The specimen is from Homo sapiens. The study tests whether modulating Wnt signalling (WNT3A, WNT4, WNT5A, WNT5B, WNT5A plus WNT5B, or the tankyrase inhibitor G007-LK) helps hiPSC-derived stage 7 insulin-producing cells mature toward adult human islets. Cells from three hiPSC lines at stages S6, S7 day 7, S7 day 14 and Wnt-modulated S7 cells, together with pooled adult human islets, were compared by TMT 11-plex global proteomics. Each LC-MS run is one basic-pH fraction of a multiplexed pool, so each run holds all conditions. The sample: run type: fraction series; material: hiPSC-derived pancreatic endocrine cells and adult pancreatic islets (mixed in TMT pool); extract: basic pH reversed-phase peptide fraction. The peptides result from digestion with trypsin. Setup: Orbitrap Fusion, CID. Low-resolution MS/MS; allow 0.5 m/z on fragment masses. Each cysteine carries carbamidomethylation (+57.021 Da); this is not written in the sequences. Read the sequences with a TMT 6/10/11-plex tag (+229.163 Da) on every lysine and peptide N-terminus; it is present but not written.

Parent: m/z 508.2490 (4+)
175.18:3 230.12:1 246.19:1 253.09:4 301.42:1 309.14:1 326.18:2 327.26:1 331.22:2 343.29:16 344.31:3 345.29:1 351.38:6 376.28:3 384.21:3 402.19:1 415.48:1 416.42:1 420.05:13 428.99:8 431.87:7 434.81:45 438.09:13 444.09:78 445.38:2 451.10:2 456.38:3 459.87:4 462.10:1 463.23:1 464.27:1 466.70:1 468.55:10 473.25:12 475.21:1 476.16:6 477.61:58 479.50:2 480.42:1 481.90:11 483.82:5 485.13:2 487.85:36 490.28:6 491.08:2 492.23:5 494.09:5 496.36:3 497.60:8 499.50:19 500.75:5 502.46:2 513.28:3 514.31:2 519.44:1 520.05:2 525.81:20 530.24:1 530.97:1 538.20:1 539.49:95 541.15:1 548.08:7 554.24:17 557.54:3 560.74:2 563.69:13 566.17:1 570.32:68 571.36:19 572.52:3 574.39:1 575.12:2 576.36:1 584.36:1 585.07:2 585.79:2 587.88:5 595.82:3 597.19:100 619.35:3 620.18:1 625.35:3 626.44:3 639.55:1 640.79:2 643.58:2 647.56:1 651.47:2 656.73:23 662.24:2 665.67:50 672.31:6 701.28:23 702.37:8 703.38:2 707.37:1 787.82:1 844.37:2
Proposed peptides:
  RGGTMETDDHMGGIPAR [99%]
Modified residues: only the fixed ones | Monoisotopic mass: 2028.9672 Da | Precursor error: -0.2 ppm | Cleavages seen: 9 of 16
Peaks accounted for: 175.18 (y(1)); 326.18 (y(3)-17); 343.29 (y(3)); 420.05 (y(8)^2); 444.09 (b(10)^3); 456.38 (y(4)); 477.61 (y(9)^2 or y(13)^3); 481.90 (b(7)^2); 487.85 (b(11)^3); 513.28 (y(5)); 525.81 (b(13)^3 or y(10)-18^2); 539.49 (b(8)^2); 563.69 (b(14)^3); 570.32 (y(6)); 571.36 (y(6) M+1); 597.19 (b(9)^2); 656.73 (b(10)-18^2 or b(10)-17^2); 665.67 (b(10)^2); 701.28 (y(7)); 702.37 (y(7) M+1)